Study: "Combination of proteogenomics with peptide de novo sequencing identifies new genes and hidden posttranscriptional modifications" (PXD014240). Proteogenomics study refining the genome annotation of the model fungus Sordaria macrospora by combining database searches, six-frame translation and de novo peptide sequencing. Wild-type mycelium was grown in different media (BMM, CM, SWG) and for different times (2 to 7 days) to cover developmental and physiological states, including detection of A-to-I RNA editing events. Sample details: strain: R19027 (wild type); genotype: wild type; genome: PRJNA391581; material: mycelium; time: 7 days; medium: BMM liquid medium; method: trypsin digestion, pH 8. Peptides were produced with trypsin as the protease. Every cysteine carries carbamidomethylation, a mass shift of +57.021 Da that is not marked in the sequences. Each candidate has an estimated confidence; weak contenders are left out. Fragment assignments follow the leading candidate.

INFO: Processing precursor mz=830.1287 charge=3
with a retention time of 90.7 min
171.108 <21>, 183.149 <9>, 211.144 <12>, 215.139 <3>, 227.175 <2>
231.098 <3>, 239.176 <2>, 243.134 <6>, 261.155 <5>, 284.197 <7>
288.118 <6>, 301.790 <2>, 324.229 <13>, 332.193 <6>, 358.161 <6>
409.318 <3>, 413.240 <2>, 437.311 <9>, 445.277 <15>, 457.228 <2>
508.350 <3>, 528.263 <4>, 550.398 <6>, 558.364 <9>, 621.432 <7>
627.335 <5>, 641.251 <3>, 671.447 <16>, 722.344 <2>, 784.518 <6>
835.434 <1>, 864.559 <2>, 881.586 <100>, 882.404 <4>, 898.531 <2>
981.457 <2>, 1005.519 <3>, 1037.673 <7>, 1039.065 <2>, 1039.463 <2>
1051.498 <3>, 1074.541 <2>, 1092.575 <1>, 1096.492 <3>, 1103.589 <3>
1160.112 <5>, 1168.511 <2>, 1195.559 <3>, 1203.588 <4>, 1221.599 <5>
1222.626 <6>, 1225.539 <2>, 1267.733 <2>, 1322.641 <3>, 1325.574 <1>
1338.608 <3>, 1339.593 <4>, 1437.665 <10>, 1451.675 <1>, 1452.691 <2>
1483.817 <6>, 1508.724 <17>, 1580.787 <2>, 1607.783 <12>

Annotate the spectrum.
int(PL-CO) = 183.149; int(PL) = 211.144; int(LE-CO) = 215.139; int(LL) = 227.175; int(ET) = 231.098; int(LE) = 243.134; y2 = 261.155; b3 = 284.197; int(TEG) = 288.118; int(PLL) = 324.229; y3 = 332.193; int(LED) = 358.161; b4 = 413.240; int(PLLI) = 437.311; y4 = 445.277; int(VLED) = 457.228; b5 = 528.263; int(PLLIL) = 550.398; y5 = 558.364; int(PLLILA) = 621.432; b6 = 627.335; y6 = 671.447; y7 = 784.518; y8-NH3 = 864.559; y8 = 881.586; b9 = 1005.519; y10 = 1037.673; b10-H2O = 1074.541; b10 = 1092.575; b11-H2O = 1203.588; b11 = 1221.599; b12 = 1322.641; b13 = 1451.675; y14 = 1483.817; b14 = 1508.724; b15 = 1607.783

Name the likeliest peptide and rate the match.
AVLEDVLQHSETEGVPLLILANK - high

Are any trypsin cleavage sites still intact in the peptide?
It has none.

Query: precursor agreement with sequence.
We calculate m/z 830.1268, so the error is +2.3 ppm.